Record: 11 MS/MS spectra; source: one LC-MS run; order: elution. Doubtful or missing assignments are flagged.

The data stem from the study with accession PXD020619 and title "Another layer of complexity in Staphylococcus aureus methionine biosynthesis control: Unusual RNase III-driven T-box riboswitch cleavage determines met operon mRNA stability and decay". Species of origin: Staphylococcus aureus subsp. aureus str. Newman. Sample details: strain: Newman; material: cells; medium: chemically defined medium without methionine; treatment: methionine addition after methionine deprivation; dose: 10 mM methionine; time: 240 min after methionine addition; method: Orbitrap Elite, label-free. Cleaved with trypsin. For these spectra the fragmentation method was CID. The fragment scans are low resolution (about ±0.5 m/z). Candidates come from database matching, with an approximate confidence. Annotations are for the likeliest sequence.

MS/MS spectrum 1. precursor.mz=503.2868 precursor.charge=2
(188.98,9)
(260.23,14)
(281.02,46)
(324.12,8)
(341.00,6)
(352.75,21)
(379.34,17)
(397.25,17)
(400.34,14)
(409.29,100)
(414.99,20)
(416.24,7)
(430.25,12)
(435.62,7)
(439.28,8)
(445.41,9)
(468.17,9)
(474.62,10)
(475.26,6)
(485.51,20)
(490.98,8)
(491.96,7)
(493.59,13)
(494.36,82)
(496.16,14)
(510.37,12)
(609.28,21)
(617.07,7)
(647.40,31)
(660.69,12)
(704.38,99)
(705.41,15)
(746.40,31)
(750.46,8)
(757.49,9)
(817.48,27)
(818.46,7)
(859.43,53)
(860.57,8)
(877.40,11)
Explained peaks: 260.23 (y2) | 397.25 (y3) | 510.37 (y4) | 647.40 (y5) | 324.12 (y5²⁺) | 704.38 (y6) | 352.75 (y6²⁺) | 817.48 (y7) | 409.29 (y7²⁺) | 475.26 (y8²⁺) | 188.98 (b2) | 496.16 (b5) | 609.28 (b6) | 746.40 (b7) | 859.43 (b8) | 430.25 (b8²⁺) | 341.00 (b4-H2O) | 468.17 (a5) | 494.36 (precursor-H2O²⁺) | 705.41 (y6 iso1) | 818.46 (y7 iso1) | 860.57 (b8 iso1)
Suggested sequence: GMIGHLHLK
ID confidence: 99%
Close rivals: none close
Theoretical neutral mass: 1004.5590 Da | Cleavages seen: 8 of 8

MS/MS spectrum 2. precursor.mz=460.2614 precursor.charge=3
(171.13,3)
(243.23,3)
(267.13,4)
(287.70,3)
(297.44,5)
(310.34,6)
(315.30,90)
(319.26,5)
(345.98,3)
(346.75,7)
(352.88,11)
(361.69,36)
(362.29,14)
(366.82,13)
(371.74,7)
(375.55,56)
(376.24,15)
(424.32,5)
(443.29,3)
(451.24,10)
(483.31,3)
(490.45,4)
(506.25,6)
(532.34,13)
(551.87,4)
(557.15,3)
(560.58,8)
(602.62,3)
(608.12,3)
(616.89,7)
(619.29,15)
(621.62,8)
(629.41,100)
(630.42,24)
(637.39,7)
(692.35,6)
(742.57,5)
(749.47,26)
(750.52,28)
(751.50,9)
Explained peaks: 532.34 (y5) | 629.41 (y6) | 315.30 (y6²⁺) | 742.57 (y7) | 621.62 (y11²⁺) | 267.13 (b2) | 637.39 (b5) | 319.26 (b5²⁺) | 750.52 (b6) | 375.55 (b6²⁺) | 424.32 (b7²⁺) | 560.58 (b10²⁺) | 616.89 (b11²⁺) | 243.23 (y2-NH3) | 443.29 (y4-H2O) | 619.29 (b5-H2O) | 366.82 (b6-H2O²⁺) | 630.42 (y6 iso1) | 751.50 (b6 iso1)
Suggested sequence: HEKLELPASNIK
ID confidence: 99%
Close rivals: none close
Theoretical neutral mass: 1377.7616 Da | Cleavages seen: 7 of 11

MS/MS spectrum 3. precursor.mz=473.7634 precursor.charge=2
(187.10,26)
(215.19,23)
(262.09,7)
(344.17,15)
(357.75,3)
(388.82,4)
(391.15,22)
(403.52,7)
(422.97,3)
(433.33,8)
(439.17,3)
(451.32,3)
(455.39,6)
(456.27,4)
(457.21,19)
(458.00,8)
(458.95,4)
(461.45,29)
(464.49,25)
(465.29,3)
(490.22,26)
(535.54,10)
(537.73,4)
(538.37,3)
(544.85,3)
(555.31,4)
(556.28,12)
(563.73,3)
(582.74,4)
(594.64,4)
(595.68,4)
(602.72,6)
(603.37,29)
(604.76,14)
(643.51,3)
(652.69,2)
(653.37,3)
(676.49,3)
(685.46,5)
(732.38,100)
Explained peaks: 262.09 (y2) | 391.15 (y3) | 490.22 (y4) | 603.37 (y5) | 732.38 (y6) | 215.19 (b2) | 344.17 (b3) | 457.21 (b4) | 556.28 (b5) | 685.46 (b6) | 439.17 (b4-H2O) | 538.37 (b5-H2O) | 187.10 (a2)
Suggested sequence: TLELVESR
ID confidence: 99%
Close rivals: none close
Theoretical neutral mass: 945.5131 Da | Cleavages seen: 5 of 7

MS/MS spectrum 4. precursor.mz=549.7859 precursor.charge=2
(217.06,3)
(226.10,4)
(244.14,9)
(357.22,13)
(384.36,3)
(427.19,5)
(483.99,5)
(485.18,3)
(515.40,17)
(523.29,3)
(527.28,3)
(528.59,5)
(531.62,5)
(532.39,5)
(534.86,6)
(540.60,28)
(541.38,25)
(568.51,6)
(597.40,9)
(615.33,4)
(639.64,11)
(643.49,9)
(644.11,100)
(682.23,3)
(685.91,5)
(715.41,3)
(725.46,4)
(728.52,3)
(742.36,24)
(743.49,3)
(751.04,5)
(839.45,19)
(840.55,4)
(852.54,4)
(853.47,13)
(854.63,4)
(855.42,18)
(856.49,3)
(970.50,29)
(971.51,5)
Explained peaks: 244.14 (y2) | 357.22 (y3) | 839.45 (y7) | 970.50 (y8) | 742.36 (b6) | 855.42 (b7) | 226.10 (y2-H2O) | 725.46 (b6-NH3) | 540.60 (precursor-H2O²⁺) | 743.49 (b6 iso1) | 840.55 (y7 iso1) | 856.49 (b7 iso1) | 971.51 (y8 iso1)
Suggested sequence: KMGYFDIPK
ID confidence: 98%
Close rivals: none close
Theoretical neutral mass: 1097.5580 Da | Cleavages seen: 4 of 8

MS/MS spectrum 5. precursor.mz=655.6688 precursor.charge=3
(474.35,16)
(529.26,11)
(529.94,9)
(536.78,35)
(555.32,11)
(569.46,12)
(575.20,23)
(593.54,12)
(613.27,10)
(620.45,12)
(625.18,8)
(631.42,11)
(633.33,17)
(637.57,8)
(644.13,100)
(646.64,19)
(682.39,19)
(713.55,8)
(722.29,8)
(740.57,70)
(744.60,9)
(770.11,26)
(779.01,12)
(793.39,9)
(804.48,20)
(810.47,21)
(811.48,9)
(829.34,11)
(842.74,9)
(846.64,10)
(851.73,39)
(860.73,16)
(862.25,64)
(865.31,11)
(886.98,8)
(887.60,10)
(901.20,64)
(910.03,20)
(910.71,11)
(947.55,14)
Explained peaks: 682.39 (y5) | 810.47 (y6) | 947.55 (y7) | 474.35 (y7²⁺) | 740.57 (y11²⁺) | 804.48 (y12²⁺) | 536.78 (y12³⁺) | 862.25 (y13²⁺) | 722.29 (b11²⁺) | 779.01 (b12²⁺) | 860.73 (b13²⁺) | 793.39 (y6-NH3) | 631.42 (b5-H2O) | 851.73 (b13-H2O²⁺) | 901.20 (b14-H2O²⁺) | 811.48 (y6 iso1)
Suggested sequence: ELDKYLQQHQC(+57.02)LYVK
ID confidence: 99%
Close rivals: none close
Theoretical neutral mass: 1963.9826 Da | Cleavages seen: 9 of 14

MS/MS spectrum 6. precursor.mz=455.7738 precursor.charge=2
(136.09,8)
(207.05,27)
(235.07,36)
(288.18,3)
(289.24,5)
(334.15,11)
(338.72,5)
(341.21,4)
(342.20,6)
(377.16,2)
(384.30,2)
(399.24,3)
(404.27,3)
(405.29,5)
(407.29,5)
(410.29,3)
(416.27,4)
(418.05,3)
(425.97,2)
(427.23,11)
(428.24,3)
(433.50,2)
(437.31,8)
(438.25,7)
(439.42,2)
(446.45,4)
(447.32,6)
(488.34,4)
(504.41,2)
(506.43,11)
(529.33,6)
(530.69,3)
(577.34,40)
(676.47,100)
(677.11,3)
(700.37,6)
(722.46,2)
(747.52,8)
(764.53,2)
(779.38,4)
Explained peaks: 407.29 (y3) | 506.43 (y4) | 577.34 (y5) | 289.24 (y5²⁺) | 676.47 (y6) | 338.72 (y6²⁺) | 747.52 (y7) | 235.07 (b2) | 334.15 (b3) | 405.29 (b4) | 504.41 (b5) | 764.53 (b7) | 488.34 (y4-H2O) | 207.05 (a2)
Suggested sequence: YAVAVFLK
ID confidence: 99%
Close rivals: none close
Theoretical neutral mass: 909.5324 Da | Cleavages seen: 6 of 7

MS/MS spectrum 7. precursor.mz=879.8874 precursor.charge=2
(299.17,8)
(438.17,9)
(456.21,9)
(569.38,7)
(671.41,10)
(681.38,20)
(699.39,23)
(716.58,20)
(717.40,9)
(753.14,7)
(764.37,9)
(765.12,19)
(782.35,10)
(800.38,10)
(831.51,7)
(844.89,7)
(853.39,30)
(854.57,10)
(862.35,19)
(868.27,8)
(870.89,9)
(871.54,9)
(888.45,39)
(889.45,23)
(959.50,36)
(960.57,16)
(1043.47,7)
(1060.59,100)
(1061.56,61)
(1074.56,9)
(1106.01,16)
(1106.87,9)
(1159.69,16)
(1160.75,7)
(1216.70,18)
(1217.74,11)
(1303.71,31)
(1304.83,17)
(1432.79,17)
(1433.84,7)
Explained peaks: 569.38 (y5) | 716.58 (y6) | 831.51 (y7) | 888.45 (y8) | 959.50 (y9) | 1060.59 (y10) | 1159.69 (y11) | 1216.70 (y12) | 1303.71 (y13) | 1432.79 (y14) | 456.21 (b3) | 699.39 (b6) | 800.38 (b7) | 681.38 (b6-H2O) | 782.35 (b7-H2O) | 853.39 (b8-H2O) | 299.17 (a2) | 671.41 (a6) | 438.17 (b3-H2O or y4) | 870.89 (precursor-H2O²⁺) | 717.40 (y6 iso1) | 854.57 (b8-H2O iso1) | 889.45 (y8 iso1) | 960.57 (y9 iso1) | 1061.56 (y10 iso1) | 1160.75 (y11 iso1) | 1217.74 (y12 iso1) | 1304.83 (y13 iso1) | 1433.84 (y14 iso1)
Suggested sequence: YYESGVTAGDFMGAYK
ID confidence: 99%
Close rivals: none close
Theoretical neutral mass: 1757.7607 Da | Cleavages seen: 10 of 15

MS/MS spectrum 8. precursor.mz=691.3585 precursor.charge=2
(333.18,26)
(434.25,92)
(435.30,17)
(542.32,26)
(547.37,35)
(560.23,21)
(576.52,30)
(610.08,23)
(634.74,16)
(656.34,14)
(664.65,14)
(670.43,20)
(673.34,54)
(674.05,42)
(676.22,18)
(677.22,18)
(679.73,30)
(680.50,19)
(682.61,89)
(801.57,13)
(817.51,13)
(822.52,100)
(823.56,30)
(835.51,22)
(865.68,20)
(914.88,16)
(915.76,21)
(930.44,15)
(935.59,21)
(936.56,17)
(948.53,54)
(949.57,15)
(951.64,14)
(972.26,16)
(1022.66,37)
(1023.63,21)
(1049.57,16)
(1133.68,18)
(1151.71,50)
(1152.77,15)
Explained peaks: 333.18 (y3) | 434.25 (y4) | 547.37 (y5) | 822.52 (y7) | 935.59 (y8) | 1022.66 (y9) | 1151.71 (y10) | 576.52 (y10²⁺) | 560.23 (b5) | 835.51 (b7) | 948.53 (b8) | 1049.57 (b9) | 542.32 (b5-H2O) | 670.43 (b6-H2O) | 817.51 (b7-H2O) | 930.44 (b8-H2O) | 1133.68 (y10-H2O or b10-NH3) | 682.61 (precursor-H2O²⁺) | 435.30 (y4 iso1) | 823.56 (y7 iso1) | 949.57 (b8 iso1) | 1023.63 (y9 iso1) | 1152.77 (y10 iso1)
Suggested sequence: MVESLQFLTTGR
ID confidence: 99%
Close rivals: none close
Theoretical neutral mass: 1380.7071 Da | Cleavages seen: 7 of 11

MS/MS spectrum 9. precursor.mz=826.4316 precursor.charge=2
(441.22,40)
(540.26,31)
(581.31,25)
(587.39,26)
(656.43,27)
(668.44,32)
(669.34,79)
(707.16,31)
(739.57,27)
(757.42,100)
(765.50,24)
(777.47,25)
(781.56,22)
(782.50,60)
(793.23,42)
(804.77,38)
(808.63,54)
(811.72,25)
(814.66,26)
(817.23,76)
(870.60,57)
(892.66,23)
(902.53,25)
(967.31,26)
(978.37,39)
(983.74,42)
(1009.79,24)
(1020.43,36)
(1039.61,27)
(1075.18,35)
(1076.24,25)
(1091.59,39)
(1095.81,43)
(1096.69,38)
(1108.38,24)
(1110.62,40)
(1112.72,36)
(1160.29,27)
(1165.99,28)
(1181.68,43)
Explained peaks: 581.31 (y5) | 668.44 (y6) | 781.56 (y7) | 1039.61 (y9) | 1110.62 (y10) | 1181.68 (y11) | 892.66 (y8-H2O) | 817.23 (precursor-H2O²⁺)
Suggested sequence: TINAAAAEELSYITGK
ID confidence: 90%
Close rivals: none close
Theoretical neutral mass: 1650.8465 Da | Cleavages seen: 6 of 15

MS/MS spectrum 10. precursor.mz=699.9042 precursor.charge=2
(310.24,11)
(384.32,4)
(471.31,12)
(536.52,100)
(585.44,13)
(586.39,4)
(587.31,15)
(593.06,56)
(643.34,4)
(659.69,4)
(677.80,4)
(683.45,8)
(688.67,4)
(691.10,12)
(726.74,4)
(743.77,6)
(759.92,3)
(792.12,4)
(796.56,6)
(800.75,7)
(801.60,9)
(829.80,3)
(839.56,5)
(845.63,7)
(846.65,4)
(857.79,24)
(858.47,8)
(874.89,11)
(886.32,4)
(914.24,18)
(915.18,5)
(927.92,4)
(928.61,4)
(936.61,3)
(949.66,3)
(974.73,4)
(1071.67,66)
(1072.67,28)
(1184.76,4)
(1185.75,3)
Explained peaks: 471.31 (y4) | 585.44 (y5) | 845.63 (y7) | 974.73 (y8) | 1071.67 (y9) | 536.52 (y9²⁺) | 1184.76 (y10) | 593.06 (y10²⁺) | 928.61 (b8) | 310.24 (b3-H2O) | 683.45 (b6-H2O) | 796.56 (b7-H2O) | 691.10 (precursor-H2O²⁺) | 586.39 (y5 iso1) | 846.65 (y7 iso1) | 1072.67 (y9 iso1) | 1185.75 (y10 iso1)
Suggested sequence: ITLPEFINPNIK
ID confidence: 99%
Close rivals: none close
Theoretical neutral mass: 1397.7919 Da | Cleavages seen: 6 of 11

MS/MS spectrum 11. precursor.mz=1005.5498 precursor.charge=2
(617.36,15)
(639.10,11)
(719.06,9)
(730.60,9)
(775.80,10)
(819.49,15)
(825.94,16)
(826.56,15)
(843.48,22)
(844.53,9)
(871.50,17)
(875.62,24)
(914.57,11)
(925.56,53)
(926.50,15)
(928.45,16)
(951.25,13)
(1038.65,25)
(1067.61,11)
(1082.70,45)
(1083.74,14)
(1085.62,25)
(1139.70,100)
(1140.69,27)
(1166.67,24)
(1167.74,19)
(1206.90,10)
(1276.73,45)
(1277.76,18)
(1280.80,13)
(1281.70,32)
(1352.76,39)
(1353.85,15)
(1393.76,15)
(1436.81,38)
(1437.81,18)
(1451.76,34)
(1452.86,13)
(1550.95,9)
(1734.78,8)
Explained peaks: 617.36 (y6) | 730.60 (y7) | 914.57 (y9) | 1082.70 (y11) | 1139.70 (y12) | 1276.73 (y13) | 639.10 (y13²⁺) | 1436.81 (y14) | 719.06 (y14²⁺) | 825.94 (y16²⁺) | 875.62 (y17²⁺) | 871.50 (b7) | 928.45 (b8) | 1280.80 (b12) | 1393.76 (b13) | 826.56 (y8-NH3) | 843.48 (y8 or a7) | 1083.74 (y11 iso1) | 1140.69 (y12 iso1) | 1277.76 (y13 iso1) | 1437.81 (y14 iso1)
Suggested sequence: FIVTLC(+57.02)HGPAALLSAGINR
ID confidence: 50%
Close rivals: FIVTLC(+57.02)HGPAALLSAGLNR - 50%
The sequence fits with Ile and with Leu.